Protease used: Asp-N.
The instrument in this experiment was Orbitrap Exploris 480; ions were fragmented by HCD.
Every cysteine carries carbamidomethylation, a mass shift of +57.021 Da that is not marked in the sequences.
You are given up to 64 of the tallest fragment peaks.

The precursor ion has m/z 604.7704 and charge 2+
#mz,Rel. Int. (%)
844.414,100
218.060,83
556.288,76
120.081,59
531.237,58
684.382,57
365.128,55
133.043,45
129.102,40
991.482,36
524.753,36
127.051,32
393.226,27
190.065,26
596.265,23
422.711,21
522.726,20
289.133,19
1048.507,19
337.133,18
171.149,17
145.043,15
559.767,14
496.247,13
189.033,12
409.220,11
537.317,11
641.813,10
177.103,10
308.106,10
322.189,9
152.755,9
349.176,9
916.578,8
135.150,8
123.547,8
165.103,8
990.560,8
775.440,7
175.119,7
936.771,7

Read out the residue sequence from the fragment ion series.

The 2+ precursor ion, m/z 604.7704, has neutral mass 1207.526 Da.

In the y series, reading runs from the C-terminus and begins at water plus a proton (19.018):
y2 322.189: +303.171 = tentatively F + R, order unknown
y3 393.226: +71.037 = A
y4 556.288: +163.062 = Y
y5 684.382: +128.094 = K
y6 844.414: +160.032 = C(+57.02)
y7 991.482: +147.068 = F
y8 1048.507: +57.025 = G
MH+ minus the last y ion: 160.03 = C(+57.02)

b ladder (N-terminus first), start = proton (1.007):
b2 218.060: +217.053 = tentatively C(+57.02) + G, order unknown
b3 365.128: +147.068 = F

From these steps alone: CGFCKYA<gap 303.171>.

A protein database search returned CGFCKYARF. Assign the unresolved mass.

303.171 = RF (calculated 303.170)
Whole peptide: calculated 1207.527 Da, measured 1207.526.

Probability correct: 99%
Peak assignments: 322.19 -> y2 | 393.23 -> y3 | 556.29 -> y4 | 684.38 -> y5 | 844.41 -> y6 | 422.71 -> y6 2+ | 991.48 -> y7 | 496.25 -> y7 2+ | 1048.51 -> y8 | 524.75 -> y8 2+ | 218.06 -> b2 | 365.13 -> b3 | 133.04 -> a1 | 190.07 -> a2 | 337.13 -> a3 | 289.13 -> internal CK | 308.11 -> internal FC | 120.08 -> imm(F)